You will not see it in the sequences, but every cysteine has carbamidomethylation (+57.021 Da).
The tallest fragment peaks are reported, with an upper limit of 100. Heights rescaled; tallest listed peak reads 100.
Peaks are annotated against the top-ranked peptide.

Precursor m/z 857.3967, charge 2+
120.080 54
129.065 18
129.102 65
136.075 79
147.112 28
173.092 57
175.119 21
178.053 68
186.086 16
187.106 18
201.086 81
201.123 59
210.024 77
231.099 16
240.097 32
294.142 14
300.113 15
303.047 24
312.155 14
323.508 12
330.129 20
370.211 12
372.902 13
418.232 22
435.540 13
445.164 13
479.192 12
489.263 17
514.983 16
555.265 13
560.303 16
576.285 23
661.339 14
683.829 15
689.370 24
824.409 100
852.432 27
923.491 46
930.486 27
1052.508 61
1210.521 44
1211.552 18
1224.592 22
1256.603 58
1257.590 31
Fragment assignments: y1 147.112 | y4 418.232 | y5 489.263 | y6 560.303 | y7 661.339 | y8 824.409 | y9 923.491 | y10 1052.508 | y12 1256.603 | b2 201.086 | b3 330.129 | y1-H2O 129.102 | y2-NH3 201.123 | y13-H2O²⁺ 683.829 | a2 173.092 | internal QG 186.086 | immonium F 120.080 | immonium Y 136.075
Best match: AEEQGFEVYTAAEAAK (confidence 90%)
PTMs: none | Calculated monoisotopic mass: 1712.7893 Da | Error: -6.1 ppm | Explained intensity: 56% | Bonds covered: 11 of 15 | Observed mass: 1712.779 Da | Order not shown by the fragments: A1-E2, G5-F6, E13-A15

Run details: Conditions of this sample: organism: human gut metagenome; material: feces; clinical group: healthy; extract: protein fraction from sequential DNA/RNA/protein extraction, in-gel tryptic digest. enzyme=trypsin. Spectrometer: Q Exactive HF.